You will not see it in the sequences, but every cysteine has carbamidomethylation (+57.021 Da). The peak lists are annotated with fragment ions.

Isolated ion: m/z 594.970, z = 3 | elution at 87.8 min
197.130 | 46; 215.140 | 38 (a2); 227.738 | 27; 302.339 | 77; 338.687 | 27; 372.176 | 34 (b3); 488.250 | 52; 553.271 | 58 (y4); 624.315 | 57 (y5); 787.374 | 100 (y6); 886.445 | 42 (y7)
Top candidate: EIEVLEPSVYAQSYR
Match confidence: probable
Alternative assignments: none in contention
Modified residues: none
Calculated monoisotopic mass: 1781.8836 Da
Bond coverage: 5 of 14
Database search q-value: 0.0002
Species: Saccharomyces cerevisiae
Measured neutral mass: 1781.888 Da
Order taken from the database: E1-E3, V4-S8, Q12-R15

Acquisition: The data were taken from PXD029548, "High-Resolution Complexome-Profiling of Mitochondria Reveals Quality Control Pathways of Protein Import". The specimen is from Saccharomyces cerevisiae. Digested with trypsin. The peptides were measured on Orbitrap Exploris 480.